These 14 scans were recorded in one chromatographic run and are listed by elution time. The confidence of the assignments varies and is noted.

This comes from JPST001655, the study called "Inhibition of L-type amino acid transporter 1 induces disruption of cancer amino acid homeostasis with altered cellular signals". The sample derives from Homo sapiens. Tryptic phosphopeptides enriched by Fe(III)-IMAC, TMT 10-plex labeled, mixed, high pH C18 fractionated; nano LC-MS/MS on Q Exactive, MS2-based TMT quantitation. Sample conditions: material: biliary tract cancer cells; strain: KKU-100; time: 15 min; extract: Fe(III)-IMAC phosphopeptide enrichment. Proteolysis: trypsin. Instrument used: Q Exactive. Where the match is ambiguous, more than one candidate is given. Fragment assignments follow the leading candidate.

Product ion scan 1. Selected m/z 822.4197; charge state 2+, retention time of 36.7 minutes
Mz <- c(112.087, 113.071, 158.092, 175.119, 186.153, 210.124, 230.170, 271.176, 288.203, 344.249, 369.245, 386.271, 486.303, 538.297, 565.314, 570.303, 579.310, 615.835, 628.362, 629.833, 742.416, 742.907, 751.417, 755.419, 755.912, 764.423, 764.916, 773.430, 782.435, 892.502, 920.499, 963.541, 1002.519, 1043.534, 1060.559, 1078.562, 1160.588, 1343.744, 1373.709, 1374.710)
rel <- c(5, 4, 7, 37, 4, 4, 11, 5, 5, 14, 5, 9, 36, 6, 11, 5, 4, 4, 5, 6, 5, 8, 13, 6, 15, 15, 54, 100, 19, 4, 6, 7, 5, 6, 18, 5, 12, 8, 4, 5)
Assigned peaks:
175.119: y1
288.203: y2
486.303: y4
386.271: b1
920.499: b7
158.092: y1-NH3
271.176: y2-NH3
1002.519: y10-H3PO4
1160.588: y12-H3PO4
628.362: b4-NH3
1060.559: b9-H3PO4
579.310: b10-H3PO4^2
629.833: b11-H3PO4^2
892.502: a7
773.430: prec-H3PO4^2
112.087: Imm-R-NH3
230.170: tag ion
Ranked matches:
* (+229.16)-RSATSTSAS(+79.97)PTLR, fairly confident
Backbone bonds with an ion: 5 of 12; Taxon: Homo sapiens; Residues whose order the peaks leave open: S2-S7, A8-S9, P10-T11

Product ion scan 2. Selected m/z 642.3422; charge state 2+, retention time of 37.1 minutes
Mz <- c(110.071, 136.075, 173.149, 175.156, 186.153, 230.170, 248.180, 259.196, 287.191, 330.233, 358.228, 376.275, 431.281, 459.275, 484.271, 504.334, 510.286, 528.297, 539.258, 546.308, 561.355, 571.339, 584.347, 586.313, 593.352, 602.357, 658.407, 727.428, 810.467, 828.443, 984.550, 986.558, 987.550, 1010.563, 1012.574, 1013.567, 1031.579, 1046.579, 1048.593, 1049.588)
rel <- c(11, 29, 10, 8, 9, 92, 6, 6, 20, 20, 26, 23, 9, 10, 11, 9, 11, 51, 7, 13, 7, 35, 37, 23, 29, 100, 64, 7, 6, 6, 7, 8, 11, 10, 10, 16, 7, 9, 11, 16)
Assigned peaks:
376.275: y1
504.334: y2
561.355: y3
658.407: y4
287.191: b1
358.228: b2
459.275: b3
727.428: y5-H3PO4
528.297: b4-H3PO4
259.196: a1
330.233: a2
431.281: a3
593.352: prec-H3PO4^2
230.170: tag ion
Ranked matches:
* (+229.16)-GATS(+79.97)PGQK(+229.16), confident
Backbone bonds with an ion: 7 of 7; Taxon: Homo sapiens; Residues whose order the peaks leave open: none

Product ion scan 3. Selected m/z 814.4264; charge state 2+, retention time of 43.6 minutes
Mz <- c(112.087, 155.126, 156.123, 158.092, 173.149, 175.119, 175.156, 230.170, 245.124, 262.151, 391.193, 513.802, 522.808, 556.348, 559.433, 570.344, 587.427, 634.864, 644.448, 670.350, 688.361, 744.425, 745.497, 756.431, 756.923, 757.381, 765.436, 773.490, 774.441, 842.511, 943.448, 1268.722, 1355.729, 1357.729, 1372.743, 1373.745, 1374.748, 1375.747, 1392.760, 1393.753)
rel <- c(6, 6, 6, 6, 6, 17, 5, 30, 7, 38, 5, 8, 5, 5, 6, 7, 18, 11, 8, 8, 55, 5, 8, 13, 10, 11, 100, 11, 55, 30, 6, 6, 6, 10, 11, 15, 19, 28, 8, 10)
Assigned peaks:
175.119: y1
262.151: y2
391.193: y3
688.361: y6
587.427: b1
644.448: b2
773.490: b3
158.092: y1-NH3
245.124: y2-NH3
670.350: y6-H2O
757.381: y7-H3PO4
943.448: y9-H3PO4
842.511: b4-H3PO4
513.802: b6-H3PO4^2
570.344: b7-H3PO4^2
1268.722: b8-H3PO4
634.864: b8-H3PO4^2
559.433: a1
745.497: a3
765.436: prec-H3PO4^2
112.087: Imm-R-NH3
230.170: tag ion
Ranked matches:
* (+229.16)-K(+229.16)GES(+79.97)PSLESR, confident
Backbone bonds with an ion: 7 of 9; Taxon: Homo sapiens; Residues whose order the peaks leave open: P5-L7

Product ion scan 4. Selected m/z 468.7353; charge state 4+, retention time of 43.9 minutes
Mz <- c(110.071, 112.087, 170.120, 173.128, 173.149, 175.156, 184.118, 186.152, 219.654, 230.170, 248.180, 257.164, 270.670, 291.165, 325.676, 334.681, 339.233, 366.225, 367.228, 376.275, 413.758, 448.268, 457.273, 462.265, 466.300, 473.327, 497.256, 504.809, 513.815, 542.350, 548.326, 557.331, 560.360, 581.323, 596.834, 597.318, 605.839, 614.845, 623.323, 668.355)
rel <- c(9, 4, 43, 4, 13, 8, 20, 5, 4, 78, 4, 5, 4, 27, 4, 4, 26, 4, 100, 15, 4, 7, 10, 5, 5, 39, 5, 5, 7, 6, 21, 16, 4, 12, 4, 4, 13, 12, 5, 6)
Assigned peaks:
376.275: y1
473.327: y2
367.228: b1
184.118: b1^2
466.300: b2
581.323: b3
291.165: b3^2
668.355: b4
334.681: b4^2
542.350: y3-H3PO4
413.758: y5-H3PO4^2
497.256: y6-H3PO4^2
597.318: y8-H3PO4^2
325.676: b4-H2O^2
339.233: a1
110.071: Imm-H
112.087: Imm-R-NH3
230.170: tag ion
Ranked matches:
* (+229.16)-HVDSLS(+79.97)QRS(+79.97)PK(+229.16), leaning
* (+229.16)-HVDS(+79.97)LSQRS(+79.97)PK(+229.16), doubtful
* (+229.16)-HVDS(+79.97)LS(+79.97)QRSPK(+229.16), doubtful
Same sequence; the site is what is uncertain.
Taxon: Homo sapiens

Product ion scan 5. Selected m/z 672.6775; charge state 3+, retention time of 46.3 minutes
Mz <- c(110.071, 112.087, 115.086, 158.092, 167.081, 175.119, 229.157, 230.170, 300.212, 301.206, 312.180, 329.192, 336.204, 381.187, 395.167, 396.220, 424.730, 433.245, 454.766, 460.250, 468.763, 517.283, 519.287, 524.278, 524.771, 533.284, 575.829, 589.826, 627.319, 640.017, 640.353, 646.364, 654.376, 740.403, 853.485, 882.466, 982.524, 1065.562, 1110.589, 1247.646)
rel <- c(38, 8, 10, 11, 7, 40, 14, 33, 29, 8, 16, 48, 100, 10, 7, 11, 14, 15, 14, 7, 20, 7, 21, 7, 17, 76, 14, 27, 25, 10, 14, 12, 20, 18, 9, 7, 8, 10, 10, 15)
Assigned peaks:
175.119: y1
329.192: y3
301.206: b1
229.157: b2^2
336.204: b4^2
433.245: b6^2
468.763: b7^2
1065.562: b8
533.284: b8^2
589.826: b9^2
646.364: b10^2
158.092: y1-NH3
627.319: y6-H3PO4
740.403: y7-H3PO4
853.485: y8-H3PO4
982.524: y9-H3PO4
1110.589: y11-H3PO4
1247.646: y12-H3PO4
654.376: b4-NH3
396.220: b5-NH3^2
424.730: b6-NH3^2
460.250: b7-NH3^2
524.278: b8-H2O^2
524.771: b8-NH3^2
640.017: prec-H3PO4^3
395.167: internal HGAE
110.071: Imm-H
112.087: Imm-R-NH3
230.170: tag ion
640.353: prec-H3PO4^3 13C
Ranked matches:
* (+229.16)-ARVDHGAEIITQS(+79.97)PGR, fairly confident
* (+229.16)-ARVDHGAEIIT(+79.97)QSPGR, doubtful
Same sequence; the site is what is uncertain.
Backbone bonds with an ion: 10 of 15; Taxon: Homo sapiens; Residues whose order the peaks leave open: V3-D4, H5-G6, T11-S13, P14-G15

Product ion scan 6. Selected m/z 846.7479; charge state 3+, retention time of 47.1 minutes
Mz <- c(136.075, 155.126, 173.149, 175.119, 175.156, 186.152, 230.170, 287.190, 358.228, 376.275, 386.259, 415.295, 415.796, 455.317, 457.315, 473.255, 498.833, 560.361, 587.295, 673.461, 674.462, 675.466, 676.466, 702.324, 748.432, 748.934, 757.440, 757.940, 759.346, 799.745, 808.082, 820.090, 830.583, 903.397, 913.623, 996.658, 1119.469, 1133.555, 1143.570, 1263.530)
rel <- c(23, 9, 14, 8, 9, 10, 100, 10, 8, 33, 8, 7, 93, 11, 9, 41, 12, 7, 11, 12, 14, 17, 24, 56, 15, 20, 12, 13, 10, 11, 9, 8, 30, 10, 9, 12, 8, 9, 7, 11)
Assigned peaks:
376.275: y1
830.583: y3
415.796: y3^2
287.190: b1
358.228: b2
473.255: b3
587.295: b4
702.324: b5
759.346: b6
903.397: b8
1119.469: b10
1263.530: b12
913.623: y4-H3PO4
457.315: y4-H3PO4^2
455.317: internal PK(+229.16)
136.075: Imm-Y
230.170: tag ion
Ranked matches:
* (+229.16)-GADNDGSGSESGYTT(+79.97)PK(+229.16)K(+229.16), confident
Backbone bonds with an ion: 11 of 17; Taxon: Homo sapiens; Residues whose order the peaks leave open: S7-G8, S9-E10, S11-G12, Y13-T15, P16-K17

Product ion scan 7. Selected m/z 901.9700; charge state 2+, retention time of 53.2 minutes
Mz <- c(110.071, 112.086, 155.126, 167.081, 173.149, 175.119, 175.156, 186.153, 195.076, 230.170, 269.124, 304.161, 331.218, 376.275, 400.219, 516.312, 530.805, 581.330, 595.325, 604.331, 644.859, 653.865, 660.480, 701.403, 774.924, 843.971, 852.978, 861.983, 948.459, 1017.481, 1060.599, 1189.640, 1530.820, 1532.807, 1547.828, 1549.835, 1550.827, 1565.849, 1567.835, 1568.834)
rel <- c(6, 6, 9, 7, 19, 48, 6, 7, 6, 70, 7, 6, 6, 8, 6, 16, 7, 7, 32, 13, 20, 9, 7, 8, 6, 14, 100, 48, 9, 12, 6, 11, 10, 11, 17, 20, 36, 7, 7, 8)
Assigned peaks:
175.119: y1
304.161: y2
516.312: y4
948.459: y8
331.218: b1
400.219: y3-NH3
1017.481: y9-H3PO4
1060.599: b6-H3PO4
530.805: b6-H3PO4^2
1189.640: b7-H3PO4
595.325: b7-H3PO4^2
644.859: b8-H3PO4^2
701.403: b9-H3PO4^2
660.480: a2
852.978: prec-H3PO4^2
112.086: Imm-R-NH3
230.170: tag ion
Ranked matches:
* (+229.16)-TK(+229.16)S(+79.97)SSEEVLER, fairly confident
* (+229.16)-TK(+229.16)SSS(+79.97)EEVLER, doubtful
Same sequence; the site is what is uncertain.
Backbone bonds with an ion: 5 of 10; Taxon: Homo sapiens; Residues whose order the peaks leave open: K2-S3, S4-E7, V8-L9

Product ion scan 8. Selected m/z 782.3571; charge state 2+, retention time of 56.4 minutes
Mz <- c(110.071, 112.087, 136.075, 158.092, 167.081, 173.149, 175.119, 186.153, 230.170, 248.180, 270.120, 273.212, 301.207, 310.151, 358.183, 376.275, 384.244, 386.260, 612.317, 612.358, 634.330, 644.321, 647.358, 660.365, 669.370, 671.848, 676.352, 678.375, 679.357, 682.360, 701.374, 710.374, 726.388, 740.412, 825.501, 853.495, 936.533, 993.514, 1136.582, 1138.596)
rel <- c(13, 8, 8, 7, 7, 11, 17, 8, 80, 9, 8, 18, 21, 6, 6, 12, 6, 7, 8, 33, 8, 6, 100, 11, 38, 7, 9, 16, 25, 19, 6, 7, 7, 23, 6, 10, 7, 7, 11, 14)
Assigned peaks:
175.119: y1
301.207: b1
676.352: b4
158.092: y1-NH3
384.244: b2-CH4SO
612.358: b4-CH4SO
740.412: b5-CH4SO
853.495: b6-CH4SO
273.212: a1
112.087: Imm-R-NH3
230.170: tag ion
Ranked matches:
* (+229.16)-AM(+15.99)LDQLM(+15.99)GTS(+79.97)R, tentative
* (+229.16)-AM(+15.99)LDQLM(+15.99)GT(+79.97)SR, doubtful
Same sequence; the site is what is uncertain.
Taxon: Homo sapiens

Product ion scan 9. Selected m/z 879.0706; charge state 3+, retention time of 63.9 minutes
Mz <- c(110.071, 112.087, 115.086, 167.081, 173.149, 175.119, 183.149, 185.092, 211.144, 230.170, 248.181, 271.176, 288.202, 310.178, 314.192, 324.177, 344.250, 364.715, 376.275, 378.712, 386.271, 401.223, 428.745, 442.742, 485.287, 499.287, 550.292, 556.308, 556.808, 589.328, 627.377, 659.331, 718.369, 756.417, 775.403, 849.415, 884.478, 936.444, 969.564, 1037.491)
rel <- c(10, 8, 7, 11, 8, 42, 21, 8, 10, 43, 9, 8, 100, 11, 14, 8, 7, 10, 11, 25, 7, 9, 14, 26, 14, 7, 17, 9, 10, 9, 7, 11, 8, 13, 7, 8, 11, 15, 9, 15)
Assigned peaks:
175.119: y1
288.202: y2
589.328: y5
718.369: y6
849.415: y7
936.444: y8
1037.491: y9
386.271: b1
271.176: y2-NH3
627.377: b4-H3PO4
314.192: b4-H3PO4^2
756.417: b5-H3PO4
378.712: b5-H3PO4^2
884.478: b6-H3PO4
442.742: b6-H3PO4^2
499.287: b7-H3PO4^2
556.308: b8-H3PO4^2
112.087: Imm-R-NH3
230.170: tag ion
556.808: b8-H3PO4^2 13C
Ranked matches:
* (+229.16)-RTAS(+79.97)EQINC(+57.02)TQTSMEVSDLR, leaning
* (+229.16)-RT(+79.97)ASEQINC(+57.02)TQTSMEVSDLR, doubtful
Same sequence; the site is what is uncertain.
Taxon: Homo sapiens

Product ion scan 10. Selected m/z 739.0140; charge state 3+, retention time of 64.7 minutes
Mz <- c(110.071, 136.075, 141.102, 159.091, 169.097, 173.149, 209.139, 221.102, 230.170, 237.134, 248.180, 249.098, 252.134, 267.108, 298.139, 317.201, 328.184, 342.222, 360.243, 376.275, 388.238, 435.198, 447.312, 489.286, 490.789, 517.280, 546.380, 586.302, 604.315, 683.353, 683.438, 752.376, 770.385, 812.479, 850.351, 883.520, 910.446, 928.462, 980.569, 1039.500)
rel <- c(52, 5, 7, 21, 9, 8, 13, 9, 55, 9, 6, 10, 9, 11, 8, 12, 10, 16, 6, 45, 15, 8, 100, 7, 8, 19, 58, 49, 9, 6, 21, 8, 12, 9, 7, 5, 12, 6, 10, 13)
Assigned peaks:
376.275: y1
447.312: y2
546.380: y3
683.438: y4
342.222: y4^2
812.479: y5
883.520: y6
980.569: y7
490.789: y7^2
317.201: b1
388.238: b2
517.280: b3
586.302: b4-H3PO4
683.353: b5-H3PO4
770.385: b6-H3PO4
850.351: b6-H2O
360.243: a2
489.286: a3
141.102: internal PA-CO
169.097: internal PA
209.139: internal HV-CO
237.134: internal HV
249.098: internal EH-H2O
267.108: internal EH
298.139: internal PAE
435.198: internal PAEH
110.071: Imm-H
159.091: Imm-W
230.170: tag ion
Ranked matches:
* (+229.16)-SAES(+79.97)PSWT(+79.97)PAEHVAK(+229.16), leaning
* (+229.16)-SAESPS(+79.97)WT(+79.97)PAEHVAK(+229.16), doubtful
Same sequence; the site is what is uncertain.
Taxon: Homo sapiens

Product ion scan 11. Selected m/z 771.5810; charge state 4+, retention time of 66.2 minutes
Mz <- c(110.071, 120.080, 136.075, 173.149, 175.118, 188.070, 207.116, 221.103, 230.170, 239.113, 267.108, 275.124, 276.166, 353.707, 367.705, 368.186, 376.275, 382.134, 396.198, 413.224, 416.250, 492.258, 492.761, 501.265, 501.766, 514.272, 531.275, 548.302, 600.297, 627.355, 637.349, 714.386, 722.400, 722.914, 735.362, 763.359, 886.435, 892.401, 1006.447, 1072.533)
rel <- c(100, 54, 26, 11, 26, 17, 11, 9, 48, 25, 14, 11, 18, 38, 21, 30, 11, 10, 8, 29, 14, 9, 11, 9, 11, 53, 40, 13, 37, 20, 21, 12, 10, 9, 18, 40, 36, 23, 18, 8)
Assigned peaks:
175.118: y1
276.166: y2
413.224: y3
207.116: y3^2
514.272: y4
627.355: y5
714.386: y6
886.435: y8
1072.533: y10
416.250: b1
531.275: b2
396.198: y3-NH3
600.297: b3-H3PO4
763.359: b4-H3PO4
892.401: b5-H3PO4
1006.447: b6-H3PO4
221.103: internal TH-H2O
239.113: internal TH
267.108: internal HE
275.124: internal HH
382.134: internal HED
110.071: Imm-H
120.080: Imm-F
136.075: Imm-Y
230.170: tag ion
Ranked matches:
* (+229.16)-WDS(+79.97)YENFNQHHEDSVDGSLTHTR, confident
Backbone bonds with an ion: 10 of 22; Taxon: Homo sapiens; Residues whose order the peaks leave open: S3-D13, S14-V15, D16-G17

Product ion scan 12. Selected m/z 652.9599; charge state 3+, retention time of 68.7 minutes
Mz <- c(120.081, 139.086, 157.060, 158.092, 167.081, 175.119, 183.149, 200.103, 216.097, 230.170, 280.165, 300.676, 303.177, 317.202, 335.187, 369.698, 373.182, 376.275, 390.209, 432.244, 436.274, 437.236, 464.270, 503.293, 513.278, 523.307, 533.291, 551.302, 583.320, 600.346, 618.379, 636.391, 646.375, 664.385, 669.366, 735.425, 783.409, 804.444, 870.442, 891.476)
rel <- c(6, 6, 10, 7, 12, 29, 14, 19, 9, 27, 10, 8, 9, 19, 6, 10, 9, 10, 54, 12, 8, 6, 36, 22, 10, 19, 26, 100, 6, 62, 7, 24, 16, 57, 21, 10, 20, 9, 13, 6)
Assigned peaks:
175.119: y1
303.177: y2
390.209: y3
503.293: y4
600.346: y5
300.676: y5^2
317.202: b1
464.270: b2
551.302: b3
664.385: b4
735.425: b5
158.092: y1-NH3
373.182: y3-NH3
583.320: y5-NH3
669.366: y6-H3PO4
335.187: y6-H3PO4^2
783.409: y7-H3PO4
870.442: y8-H3PO4
533.291: b3-H2O
646.375: b4-H2O
804.444: b6-H3PO4
891.476: b7-H3PO4
436.274: a2
523.307: a3
636.391: a4
216.097: internal SQ
120.081: Imm-F
230.170: tag ion
Ranked matches:
* (+229.16)-SFSLAS(+79.97)SSNS(+79.97)PISQR, tentative
* (+229.16)-SFSLASS(+79.97)SNS(+79.97)PISQR, tentative
Same sequence; the site is what is uncertain.
Taxon: Homo sapiens

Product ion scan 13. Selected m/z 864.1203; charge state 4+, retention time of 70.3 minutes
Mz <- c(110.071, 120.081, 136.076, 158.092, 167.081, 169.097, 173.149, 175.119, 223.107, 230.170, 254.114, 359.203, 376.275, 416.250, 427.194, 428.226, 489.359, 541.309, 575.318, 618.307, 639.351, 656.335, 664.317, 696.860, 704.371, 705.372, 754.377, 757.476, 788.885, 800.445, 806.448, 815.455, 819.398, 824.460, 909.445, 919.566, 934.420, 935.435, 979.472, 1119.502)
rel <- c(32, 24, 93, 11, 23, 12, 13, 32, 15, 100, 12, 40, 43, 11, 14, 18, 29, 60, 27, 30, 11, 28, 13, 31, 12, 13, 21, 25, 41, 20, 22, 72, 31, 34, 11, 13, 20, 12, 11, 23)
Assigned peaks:
175.119: y1
359.203: y3
416.250: b1
618.307: b3
575.318: b6^2
639.351: b7^2
696.860: b8^2
754.377: b9^2
158.092: y1-NH3
428.226: y4-H3PO4
541.309: y5-H3PO4
656.335: y6-H3PO4
819.398: y7-H3PO4
934.420: y8-H3PO4
1119.502: y10-H3PO4
788.885: b10-H3PO4^2
909.445: b13-H3PO4^2
136.076: Imm-Y
230.170: tag ion
Ranked matches:
* (+229.16)-WSDSSK(+229.16)QDDS(+79.97)PSGASYGQDYDLS(+79.97)PSR, fairly confident
* (+229.16)-WSDSSK(+229.16)QDDSPS(+79.97)GASYGQDYDLS(+79.97)PSR, doubtful
Same sequence; the site is what is uncertain.
Backbone bonds with an ion: 8 of 25; Taxon: Homo sapiens; Residues whose order the peaks leave open: S2-D3, S4-K6, S10-S23, P24-S25

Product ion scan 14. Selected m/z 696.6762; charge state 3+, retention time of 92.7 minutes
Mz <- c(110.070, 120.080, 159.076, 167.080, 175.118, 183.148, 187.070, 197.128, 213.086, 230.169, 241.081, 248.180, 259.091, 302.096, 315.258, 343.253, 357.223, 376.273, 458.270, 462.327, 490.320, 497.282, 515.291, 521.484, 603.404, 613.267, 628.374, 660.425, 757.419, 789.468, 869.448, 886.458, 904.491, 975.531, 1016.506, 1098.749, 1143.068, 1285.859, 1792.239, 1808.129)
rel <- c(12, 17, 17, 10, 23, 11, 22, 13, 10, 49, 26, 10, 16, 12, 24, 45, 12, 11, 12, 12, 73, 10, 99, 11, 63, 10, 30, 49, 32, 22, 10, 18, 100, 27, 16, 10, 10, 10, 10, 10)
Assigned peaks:
175.118: y1
613.267: y5
343.253: b1
490.320: b2
603.404: b3
660.425: b4
789.468: b5
904.491: b6
975.531: b7
357.223: y3-H3PO4
458.270: y4-H3PO4
515.291: y5-H3PO4
628.374: y6-H3PO4
757.419: y7-H3PO4
886.458: y8-H3PO4
315.258: a1
462.327: a2
159.076: internal GT
187.070: internal GE
241.081: internal EE-H2O
259.091: internal EE
302.096: internal GED
120.080: Imm-F
230.169: tag ion
Ranked matches:
* (+229.16)-IFLGEDAEEEIGTLS(+79.97)R, fairly confident
Backbone bonds with an ion: 9 of 15; Taxon: Homo sapiens; Residues whose order the peaks leave open: E8-I11, G12-S15